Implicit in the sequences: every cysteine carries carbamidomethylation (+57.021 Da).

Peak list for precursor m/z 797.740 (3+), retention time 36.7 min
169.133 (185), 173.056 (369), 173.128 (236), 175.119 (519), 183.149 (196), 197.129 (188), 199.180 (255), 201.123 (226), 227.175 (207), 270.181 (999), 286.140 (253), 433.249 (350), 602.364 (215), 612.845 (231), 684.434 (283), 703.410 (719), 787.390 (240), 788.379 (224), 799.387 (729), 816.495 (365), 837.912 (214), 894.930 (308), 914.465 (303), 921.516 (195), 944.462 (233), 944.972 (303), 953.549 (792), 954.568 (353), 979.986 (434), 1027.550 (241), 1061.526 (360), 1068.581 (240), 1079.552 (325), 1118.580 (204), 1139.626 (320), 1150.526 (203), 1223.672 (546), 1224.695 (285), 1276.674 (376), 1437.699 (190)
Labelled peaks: y1 at 175.119; y6 at 602.364; y7 at 703.410; y8 at 816.495; y9 at 953.549; y10 at 1068.581; y11 at 1139.626; y12 at 1276.674; y14²⁺ at 787.390; y15²⁺ at 837.912; y16²⁺ at 894.930; y17²⁺ at 944.462; y18²⁺ at 979.986; y19²⁺ at 1061.526; b2 at 270.181; b3 at 433.249; int LL-CO at 199.180; int LL at 227.175
Match: (carb)-LLYAVNTHCHADHITGSGLLR - 0.99
Modifications: carbamylation on the N-terminus; Molecular formula: C103H163N33O31S; Calculated monoisotopic mass: 2390.1913 Da; Matched intensity: 53%; Cleavages seen: 14 of 20; Protein: Persulfide dioxygenase ETHE1, mitochondrial (ETHE1, O95571); Species: Homo sapiens; Stretches of unproven order: L1-L2, H8-C9, G16-L20

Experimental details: The analysed material came from Homo sapiens. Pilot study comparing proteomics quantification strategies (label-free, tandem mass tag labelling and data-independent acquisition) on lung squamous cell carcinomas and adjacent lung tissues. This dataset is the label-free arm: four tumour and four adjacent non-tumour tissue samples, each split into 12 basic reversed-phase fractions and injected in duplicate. Sample details: material: lung tissue; clinical group: lung squamous cell carcinoma tumor; method: label-free LC-MS/MS, Q Exactive, basic reversed-phase fractionation; fraction: bRPLC fraction 12. The proteins were cleaved with trypsin. Fragmentation mode: HCD.